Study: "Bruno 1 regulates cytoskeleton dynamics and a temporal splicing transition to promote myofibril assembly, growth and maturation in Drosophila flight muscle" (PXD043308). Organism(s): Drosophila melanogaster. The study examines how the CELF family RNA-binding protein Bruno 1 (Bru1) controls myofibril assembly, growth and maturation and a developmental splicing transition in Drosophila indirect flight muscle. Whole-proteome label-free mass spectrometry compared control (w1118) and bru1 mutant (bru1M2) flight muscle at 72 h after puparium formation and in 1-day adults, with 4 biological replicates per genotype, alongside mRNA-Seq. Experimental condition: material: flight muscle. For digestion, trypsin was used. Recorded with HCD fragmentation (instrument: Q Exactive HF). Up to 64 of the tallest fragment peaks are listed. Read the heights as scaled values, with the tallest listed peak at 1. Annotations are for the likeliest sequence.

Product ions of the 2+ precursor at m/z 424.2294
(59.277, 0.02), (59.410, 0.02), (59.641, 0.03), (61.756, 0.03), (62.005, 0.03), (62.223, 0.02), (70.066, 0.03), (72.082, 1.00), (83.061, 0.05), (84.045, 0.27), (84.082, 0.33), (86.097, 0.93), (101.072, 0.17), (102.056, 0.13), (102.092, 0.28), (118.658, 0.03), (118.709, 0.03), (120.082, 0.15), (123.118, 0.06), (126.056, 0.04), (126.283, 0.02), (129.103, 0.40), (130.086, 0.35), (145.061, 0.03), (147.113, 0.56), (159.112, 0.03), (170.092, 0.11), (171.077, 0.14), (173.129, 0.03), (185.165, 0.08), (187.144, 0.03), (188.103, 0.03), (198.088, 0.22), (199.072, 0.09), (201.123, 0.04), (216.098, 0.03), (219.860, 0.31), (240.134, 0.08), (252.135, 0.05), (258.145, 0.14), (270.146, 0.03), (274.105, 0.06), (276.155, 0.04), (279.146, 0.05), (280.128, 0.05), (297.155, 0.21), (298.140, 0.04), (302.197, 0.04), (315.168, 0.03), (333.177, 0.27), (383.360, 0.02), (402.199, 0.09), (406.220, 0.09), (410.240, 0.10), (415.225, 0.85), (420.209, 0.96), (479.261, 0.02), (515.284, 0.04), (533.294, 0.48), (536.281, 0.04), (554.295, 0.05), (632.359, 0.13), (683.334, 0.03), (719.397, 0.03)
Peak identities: 147.113: y1 | 276.155: y2 | 333.177: y3 | 420.209: y4 | 533.294: y5 | 632.359: y6 | 719.397: y7 | 216.098: b2 | 315.168: b3 | 515.284: b5 | 129.103: y1-H2O | 130.086: y1-NH3 | 258.145: y2-H2O | 402.199: y4-H2O | 198.088: b2-H2O | 199.072: b2-NH3 | 297.155: b3-H2O | 298.140: b3-NH3 | 410.240: b4-H2O | 554.295: b6-H2O | 683.334: b7-H2O | 101.072: a1 | 188.103: a2 | 415.225: p-H2O++ | 145.061: SG internal | 173.129: LS-CO internal | 201.123: LS internal | 274.105: SGE internal | 72.082: imm(V) | 84.045: imm(E-H2O) | 84.082: imm(K-NH3) | 86.097: imm(L/I) | 102.056: imm(E)
Best hit: QSVLSGEK
Estimated confidence: 99%
PTMs: none
Formula: C35H62N10O14
Theoretical neutral mass: 846.4447 Da
Error: -0.5 ppm
Explained intensity: 80%
Bonds covered: 7 of 7
Taxon: Drosophila melanogaster
Precursor neutral mass: 846.444 Da